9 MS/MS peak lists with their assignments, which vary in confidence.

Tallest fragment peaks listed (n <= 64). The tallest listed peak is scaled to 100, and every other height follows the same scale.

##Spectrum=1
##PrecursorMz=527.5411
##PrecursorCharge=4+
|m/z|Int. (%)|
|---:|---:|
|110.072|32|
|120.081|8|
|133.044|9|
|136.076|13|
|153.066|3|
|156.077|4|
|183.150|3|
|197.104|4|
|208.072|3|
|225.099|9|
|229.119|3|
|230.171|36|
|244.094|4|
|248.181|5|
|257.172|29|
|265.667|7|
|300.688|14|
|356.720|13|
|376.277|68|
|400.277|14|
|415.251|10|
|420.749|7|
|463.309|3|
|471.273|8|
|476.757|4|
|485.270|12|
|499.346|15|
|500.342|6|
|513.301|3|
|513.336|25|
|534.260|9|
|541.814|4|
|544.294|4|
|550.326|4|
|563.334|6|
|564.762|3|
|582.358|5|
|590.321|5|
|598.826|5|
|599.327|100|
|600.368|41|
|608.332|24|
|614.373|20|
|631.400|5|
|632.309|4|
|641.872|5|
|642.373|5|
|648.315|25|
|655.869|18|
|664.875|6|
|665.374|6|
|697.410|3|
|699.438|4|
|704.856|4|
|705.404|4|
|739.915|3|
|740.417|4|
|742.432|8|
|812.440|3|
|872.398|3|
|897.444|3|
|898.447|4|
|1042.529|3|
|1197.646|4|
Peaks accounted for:
mz,ion
376.277,y(1)
513.336,y(2)
257.172,y(2)²⁺
600.368,y(3)
300.688,y(3)²⁺
699.438,y(4)
265.667,b(3)²⁺
534.260,b(7)²⁺
648.315,b(9)²⁺
704.856,b(10)²⁺
582.358,y(3)-H2O
513.301,b(3)-NH3
356.720,b(5)-H3PO4²⁺
420.749,b(6)-H3PO4²⁺
485.270,b(7)-H3PO4²⁺
541.814,b(8)-H3PO4²⁺
1197.646,b(9)-H3PO4
599.327,b(9)-H3PO4²⁺
655.869,b(10)-H3PO4²⁺
705.404,b(11)-H3PO4²⁺
197.104,SH-CO internal
225.099,SH internal
229.119,LD internal
110.072,imm. H
230.171,cleaved tag
Top candidate: [+229.1629]-SGRLS[+79.9663]QELDLVSHK[+229.1629] - good
Backbone bonds with an ion: 7 of 13; Source protein: Nucleobindin-2 (Nucb2, P81117); Residues: 85-98; Taxon: Mus musculus

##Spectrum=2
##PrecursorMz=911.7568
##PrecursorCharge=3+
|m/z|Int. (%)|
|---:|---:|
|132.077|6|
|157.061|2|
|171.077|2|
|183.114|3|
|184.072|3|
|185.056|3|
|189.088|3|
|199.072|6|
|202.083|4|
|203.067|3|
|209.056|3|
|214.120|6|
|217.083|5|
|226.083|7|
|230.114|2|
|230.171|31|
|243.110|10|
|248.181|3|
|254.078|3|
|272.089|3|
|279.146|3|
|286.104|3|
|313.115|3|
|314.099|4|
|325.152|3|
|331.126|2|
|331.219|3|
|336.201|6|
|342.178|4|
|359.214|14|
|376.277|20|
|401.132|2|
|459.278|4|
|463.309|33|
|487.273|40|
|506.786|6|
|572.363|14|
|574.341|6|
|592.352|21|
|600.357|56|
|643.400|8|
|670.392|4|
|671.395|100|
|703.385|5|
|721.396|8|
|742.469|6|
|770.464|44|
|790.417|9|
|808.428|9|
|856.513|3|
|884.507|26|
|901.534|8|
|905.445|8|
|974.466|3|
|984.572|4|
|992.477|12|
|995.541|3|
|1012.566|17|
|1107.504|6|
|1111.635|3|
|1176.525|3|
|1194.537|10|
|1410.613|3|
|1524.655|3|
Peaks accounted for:
mz,ion
376.277,y(1)
463.309,y(2)
592.352,y(3)
721.396,y(4)
808.428,y(5)
359.214,b(1)
487.273,b(2)
600.357,b(3)
671.395,b(4)
770.464,b(5)
884.507,b(6)
1012.566,b(7)
1111.635,b(8)
574.341,y(3)-H2O
703.385,y(4)-H2O
790.417,y(5)-H2O
905.445,y(6)-H2O
992.477,y(7)-H3PO4
1107.504,y(8)-H3PO4
1194.537,y(9)-H3PO4
1410.613,y(11)-H3PO4
1524.655,y(12)-H3PO4
995.541,b(7)-NH3
331.219,a(1)
459.278,a(2)
572.363,a(3)
643.400,a(4)
742.469,a(5)
856.513,a(6)
984.572,a(7)
184.072,NS-H2O internal
185.056,SD-H2O internal
189.088,SE-CO internal
199.072,SE-H2O internal
202.083,NS internal
203.067,SD internal
214.120,VN internal
217.083,SE internal
243.110,NQ internal
313.115,NSE-H2O internal
331.126,NSE internal
342.178,VNQ internal
230.171,cleaved tag
Top candidate: [+229.1629]-EQLAVNQVNSESDS[+79.9663]DSEESK[+229.1629] - tentative; alternatively [+229.1629]-EQLAVNQVNSESDSDS[+79.9663]EESK[+229.1629] - tentative
These differ only in where the modification sits.
Source protein: Transcriptional regulator ATRX (Atrx, Q61687); Residues: 1300-1319; Taxon: Mus musculus

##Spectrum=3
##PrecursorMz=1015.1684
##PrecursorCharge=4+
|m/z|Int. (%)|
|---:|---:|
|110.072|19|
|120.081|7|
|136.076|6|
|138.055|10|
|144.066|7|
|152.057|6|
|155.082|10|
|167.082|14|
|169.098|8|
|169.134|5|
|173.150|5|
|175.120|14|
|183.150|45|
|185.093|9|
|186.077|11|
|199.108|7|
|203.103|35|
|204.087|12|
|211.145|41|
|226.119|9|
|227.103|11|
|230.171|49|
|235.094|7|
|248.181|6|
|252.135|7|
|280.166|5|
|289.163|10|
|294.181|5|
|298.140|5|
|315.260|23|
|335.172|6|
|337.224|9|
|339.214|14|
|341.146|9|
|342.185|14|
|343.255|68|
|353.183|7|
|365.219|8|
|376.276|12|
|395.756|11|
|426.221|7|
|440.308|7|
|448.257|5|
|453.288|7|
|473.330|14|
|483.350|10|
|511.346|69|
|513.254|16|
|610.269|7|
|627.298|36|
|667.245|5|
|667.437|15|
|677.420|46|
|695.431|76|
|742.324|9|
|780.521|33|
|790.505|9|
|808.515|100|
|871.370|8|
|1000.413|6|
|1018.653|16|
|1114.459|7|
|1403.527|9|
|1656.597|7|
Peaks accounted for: no assignments
Top candidate: unknown

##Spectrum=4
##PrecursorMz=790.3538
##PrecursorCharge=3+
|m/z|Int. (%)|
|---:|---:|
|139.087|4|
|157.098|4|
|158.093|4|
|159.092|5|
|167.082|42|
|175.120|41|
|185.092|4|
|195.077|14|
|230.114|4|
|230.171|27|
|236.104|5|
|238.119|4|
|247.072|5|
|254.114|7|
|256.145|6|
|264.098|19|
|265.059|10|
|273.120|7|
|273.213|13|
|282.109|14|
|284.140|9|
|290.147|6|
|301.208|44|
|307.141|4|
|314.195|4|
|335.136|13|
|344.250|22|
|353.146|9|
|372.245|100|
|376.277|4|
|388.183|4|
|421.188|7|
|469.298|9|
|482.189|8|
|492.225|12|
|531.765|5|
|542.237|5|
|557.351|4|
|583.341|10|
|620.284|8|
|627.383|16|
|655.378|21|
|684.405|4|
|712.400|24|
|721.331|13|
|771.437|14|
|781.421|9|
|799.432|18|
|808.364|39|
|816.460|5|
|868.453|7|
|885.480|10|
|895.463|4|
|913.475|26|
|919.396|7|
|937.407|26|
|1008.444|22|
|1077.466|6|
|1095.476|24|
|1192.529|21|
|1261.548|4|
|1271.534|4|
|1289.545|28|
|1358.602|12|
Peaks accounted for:
mz,ion
175.120,y(1)
290.147,y(2)
421.188,y(3)
492.225,y(4)
620.284,y(5)
721.331,y(6)
808.364,y(7)
937.407,y(8)
1008.444,y(9)
1095.476,y(10)
1192.529,y(11)
301.208,b(1)
372.245,b(2)
469.298,b(3)
655.378,b(4)
712.400,b(5)
799.432,b(6)
913.475,b(7)
158.093,y(1)-NH3
273.120,y(2)-NH3
919.396,y(8)-H2O
1077.466,y(10)-H2O
1261.548,y(12)-H3PO4
1358.602,y(13)-H3PO4
781.421,b(6)-H2O
895.463,b(7)-H2O
273.213,a(1)
344.250,a(2)
627.383,a(4)
684.405,a(5)
771.437,a(6)
885.480,a(7)
157.098,PS-CO internal
167.082,PS-H2O internal
185.092,PS internal
230.114,TQ internal
247.072,MD internal
256.145,PW-CO internal
265.059,PS[+79.9663] internal
284.140,PW internal
388.183,STQA internal
542.237,PWGSN internal
159.092,imm. W
230.171,cleaved tag
Top candidate: [+229.1629]-AAPWGSNPS[+79.9663]PSAESTQAMDR - firm
Backbone bonds with an ion: 18 of 19; Source protein: Dedicator of cytokinesis protein 7 (Dock7, Q8R1A4); Residues: 937-956; Taxon: Mus musculus

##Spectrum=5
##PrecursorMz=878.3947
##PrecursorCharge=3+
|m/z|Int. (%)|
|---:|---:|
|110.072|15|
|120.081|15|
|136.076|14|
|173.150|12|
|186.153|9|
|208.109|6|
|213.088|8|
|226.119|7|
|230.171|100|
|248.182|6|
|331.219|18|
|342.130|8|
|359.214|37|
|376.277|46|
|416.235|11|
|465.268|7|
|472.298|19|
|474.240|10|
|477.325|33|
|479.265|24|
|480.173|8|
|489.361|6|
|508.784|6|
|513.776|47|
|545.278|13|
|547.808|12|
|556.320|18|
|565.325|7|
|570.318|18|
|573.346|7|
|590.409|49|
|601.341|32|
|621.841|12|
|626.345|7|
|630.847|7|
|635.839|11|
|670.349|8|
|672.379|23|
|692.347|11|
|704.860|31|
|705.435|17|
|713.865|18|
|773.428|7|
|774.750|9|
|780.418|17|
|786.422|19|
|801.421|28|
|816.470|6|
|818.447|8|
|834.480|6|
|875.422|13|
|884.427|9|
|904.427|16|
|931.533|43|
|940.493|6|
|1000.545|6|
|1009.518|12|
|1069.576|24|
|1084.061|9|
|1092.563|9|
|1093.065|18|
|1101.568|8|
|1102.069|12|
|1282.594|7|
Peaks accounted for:
mz,ion
376.277,y(1)
477.325,y(2)
590.409,y(3)
705.435,y(4)
834.480,y(5)
931.533,y(6)
359.214,b(1)
472.298,b(2)
601.341,b(3)
672.379,b(4)
801.421,b(5)
479.265,b(6)²⁺
816.470,y(5)-H2O
1000.545,y(7)-H3PO4
940.493,b(6)-NH3
513.776,b(7)-H3PO4²⁺
570.318,b(8)-H3PO4²⁺
635.839,b(9)-H3PO4²⁺
331.219,a(1)
573.346,a(3)
773.428,a(5)
342.130,PED internal
230.171,cleaved tag
Top candidate: [+229.1629]-ELEAERS[+79.9663]LMS[+79.9663]S[+79.9663]PEDLTK[+229.1629] - firm
Backbone bonds with an ion: 12 of 16; Source protein: Microtubule-associated protein 1B (Map1b, P14873); Residues: 819-835; Taxon: Mus musculus

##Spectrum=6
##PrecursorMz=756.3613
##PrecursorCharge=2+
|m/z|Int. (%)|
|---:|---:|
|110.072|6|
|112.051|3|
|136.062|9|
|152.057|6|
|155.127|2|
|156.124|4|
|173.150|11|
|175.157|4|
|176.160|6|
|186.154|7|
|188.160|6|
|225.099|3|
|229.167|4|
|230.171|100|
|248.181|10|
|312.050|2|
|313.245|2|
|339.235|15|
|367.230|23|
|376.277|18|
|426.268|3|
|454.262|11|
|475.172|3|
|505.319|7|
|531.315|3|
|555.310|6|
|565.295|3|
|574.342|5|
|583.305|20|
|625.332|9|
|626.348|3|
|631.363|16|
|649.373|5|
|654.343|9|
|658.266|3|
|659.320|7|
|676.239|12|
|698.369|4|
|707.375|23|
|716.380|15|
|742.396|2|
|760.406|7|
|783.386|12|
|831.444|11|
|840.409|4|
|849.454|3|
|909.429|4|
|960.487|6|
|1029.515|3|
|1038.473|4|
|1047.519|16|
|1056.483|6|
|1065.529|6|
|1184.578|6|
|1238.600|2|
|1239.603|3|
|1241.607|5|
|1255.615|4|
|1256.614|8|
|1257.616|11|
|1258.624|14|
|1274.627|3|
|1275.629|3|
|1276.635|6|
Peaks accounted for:
mz,ion
376.277,y(1)
505.319,y(2)
367.230,b(1)
454.262,b(2)
583.305,b(3)
654.343,b(4)
783.386,b(5)
840.409,b(6)
574.342,y(3)-H3PO4
631.363,y(4)-H3PO4
760.406,y(5)-H3PO4
831.444,y(6)-H3PO4
960.487,y(7)-H3PO4
1047.519,y(8)-H3PO4
565.295,b(3)-H2O
909.429,b(7)-H3PO4
1038.473,b(8)-H3PO4
339.235,a(1)
426.268,a(2)
555.310,a(3)
626.348,a(4)
707.375,prec-H3PO4²⁺
110.072,imm. H
230.171,cleaved tag
Top candidate: [+229.1629]-HSEAEGS[+79.9663]EK[+229.1629] - firm
Backbone bonds with an ion: 8 of 8; Source protein: RNA polymerase-associated protein LEO1 (Leo1, Q5XJE5); Residues: 129-137; Taxon: Mus musculus

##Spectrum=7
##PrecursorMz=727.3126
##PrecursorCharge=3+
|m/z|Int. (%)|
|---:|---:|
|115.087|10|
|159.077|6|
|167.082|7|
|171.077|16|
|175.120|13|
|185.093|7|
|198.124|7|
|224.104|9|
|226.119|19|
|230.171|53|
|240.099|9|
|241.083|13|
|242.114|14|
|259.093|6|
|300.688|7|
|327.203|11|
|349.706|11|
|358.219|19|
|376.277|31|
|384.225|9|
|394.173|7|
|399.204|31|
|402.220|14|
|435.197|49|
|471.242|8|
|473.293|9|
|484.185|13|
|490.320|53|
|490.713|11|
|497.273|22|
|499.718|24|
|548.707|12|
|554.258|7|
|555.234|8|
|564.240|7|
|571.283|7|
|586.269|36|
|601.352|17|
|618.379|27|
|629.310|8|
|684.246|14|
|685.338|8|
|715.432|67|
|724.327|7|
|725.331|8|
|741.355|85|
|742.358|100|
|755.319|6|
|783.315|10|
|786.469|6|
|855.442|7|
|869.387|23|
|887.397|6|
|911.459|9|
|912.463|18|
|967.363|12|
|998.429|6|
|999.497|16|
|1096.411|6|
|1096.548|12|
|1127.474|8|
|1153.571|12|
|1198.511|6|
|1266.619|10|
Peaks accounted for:
mz,ion
376.277,y(1)
490.320,y(2)
618.379,y(3)
715.432,y(4)
358.219,y(4)²⁺
786.469,y(5)
402.220,b(2)
684.246,b(4)
783.315,b(5)
473.293,y(2)-NH3
601.352,y(3)-NH3
349.706,y(4)-NH3²⁺
471.242,b(3)-H3PO4
586.269,b(4)-H3PO4
685.338,b(5)-H3PO4
967.363,b(7)-H3PO4
1096.411,b(8)-H3PO4
755.319,a(5)
230.171,cleaved tag
Top candidate: [+229.1629]-GDS[+79.9663]DVS[+79.9663]DEEAAPQNK[+229.1629] - firm
Backbone bonds with an ion: 8 of 14; Source protein: Zinc finger CCCH domain-containing protein 13 (Zc3h13, E9Q784); Residues: 1088-1102; Taxon: Mus musculus

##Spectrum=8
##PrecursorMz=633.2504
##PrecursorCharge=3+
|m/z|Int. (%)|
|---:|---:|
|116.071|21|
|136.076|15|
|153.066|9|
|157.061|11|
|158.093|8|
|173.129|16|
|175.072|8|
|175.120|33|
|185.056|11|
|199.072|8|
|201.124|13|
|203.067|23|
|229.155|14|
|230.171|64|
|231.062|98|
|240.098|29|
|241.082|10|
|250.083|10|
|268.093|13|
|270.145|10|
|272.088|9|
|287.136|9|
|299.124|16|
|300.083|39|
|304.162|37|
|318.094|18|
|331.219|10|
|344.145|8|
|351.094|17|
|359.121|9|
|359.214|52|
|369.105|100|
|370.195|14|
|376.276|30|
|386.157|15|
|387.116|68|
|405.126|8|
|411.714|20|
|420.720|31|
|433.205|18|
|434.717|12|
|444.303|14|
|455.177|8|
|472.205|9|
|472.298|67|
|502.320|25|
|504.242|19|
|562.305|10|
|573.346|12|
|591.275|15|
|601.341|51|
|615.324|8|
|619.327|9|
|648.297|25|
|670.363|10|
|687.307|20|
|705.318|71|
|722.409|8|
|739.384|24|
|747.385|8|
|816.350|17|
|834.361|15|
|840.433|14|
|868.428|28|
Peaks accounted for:
mz,ion
175.120,y(1)
304.162,y(2)
433.205,y(3)
504.242,y(4)
591.275,y(5)
648.297,y(6)
705.318,y(7)
834.361,y(8)
359.214,b(1)
472.298,b(2)
601.341,b(3)
158.093,y(1)-NH3
287.136,y(2)-NH3
687.307,y(7)-H2O
816.350,y(8)-H2O
670.363,b(4)-H3PO4
331.219,a(1)
444.303,a(2)
573.346,a(3)
230.171,cleaved tag
Top candidate: [+229.1629]-ELES[+79.9663]S[+79.9663]EEGGSAEER - firm
Backbone bonds with an ion: 11 of 13; Source protein: Protein Njmu-R1 (Q9CYI0); Residues: 15-28; Taxon: Mus musculus

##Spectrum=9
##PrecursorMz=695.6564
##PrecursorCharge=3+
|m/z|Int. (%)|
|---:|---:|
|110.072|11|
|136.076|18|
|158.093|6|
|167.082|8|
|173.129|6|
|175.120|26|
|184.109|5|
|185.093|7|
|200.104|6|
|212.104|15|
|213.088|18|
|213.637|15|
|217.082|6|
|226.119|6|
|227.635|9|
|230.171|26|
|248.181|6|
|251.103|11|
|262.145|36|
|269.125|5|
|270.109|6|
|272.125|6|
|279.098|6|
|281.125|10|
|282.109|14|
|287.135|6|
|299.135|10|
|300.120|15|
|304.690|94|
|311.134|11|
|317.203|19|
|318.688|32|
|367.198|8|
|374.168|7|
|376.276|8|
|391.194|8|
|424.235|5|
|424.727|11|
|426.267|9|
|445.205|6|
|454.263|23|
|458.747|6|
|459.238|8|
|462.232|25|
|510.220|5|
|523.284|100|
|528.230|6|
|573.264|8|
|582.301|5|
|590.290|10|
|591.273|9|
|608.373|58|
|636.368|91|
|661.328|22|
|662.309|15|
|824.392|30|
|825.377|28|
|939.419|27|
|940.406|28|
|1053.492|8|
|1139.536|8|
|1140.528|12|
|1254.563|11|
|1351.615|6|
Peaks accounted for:
mz,ion
175.120,y(1)
391.194,y(3)
462.232,y(4)
590.290,y(5)
661.328,y(6)
824.392,y(7)
939.419,y(8)
1139.536,y(10)
1254.563,y(11)
1351.615,y(12)
317.203,b(1)
454.263,b(2)
227.635,b(2)²⁺
311.134,b(3)²⁺
158.093,y(1)-NH3
287.135,y(2)-NH3
374.168,y(3)-NH3
445.205,y(4)-NH3
573.264,y(5)-NH3
523.284,b(3)-H3PO4
262.145,b(3)-H3PO4²⁺
636.368,b(4)-H3PO4
318.688,b(4)-H3PO4²⁺
424.727,b(6)-H3PO4²⁺
582.301,b(9)-H3PO4²⁺
426.267,a(2)
185.093,PN[+0.9840]-CO internal
200.104,AQ internal
213.088,PN[+0.9840] internal
217.082,SE internal
251.103,DY-CO internal
279.098,DY internal
282.109,PN[+0.9840]S-H2O internal
300.120,PN[+0.9840]S internal
528.230,PN[+0.9840]SLD internal
110.072,imm. H
136.076,imm. Y
230.171,cleaved tag
Top candidate: [+229.1629]-SHS[+79.9663]LPN[+0.9840]SLDYAQASER - good; alternatively [+229.1629]-SHS[+79.9663]LPNSLDYAQ[+0.9840]ASER - speculative
These differ only in where the modification sits.
Backbone bonds with an ion: 13 of 15; Source protein: Regulator of microtubule dynamics protein 3 (Rmdn3, Q3UJU9); Residues: 44-59; Taxon: Mus musculus

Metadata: Organism of origin: Mus musculus. The study examines signaling changes underlying beta-cell dysfunction in obese diabetic db/db mice and their recovery toward a normal phenotype when moved from a hyperglycemic to a euglycemic environment. Pancreatic islets from db/db and wild-type mice were profiled by TMT-based quantitative phosphoproteomics and sialylated N-glycopeptide proteomics.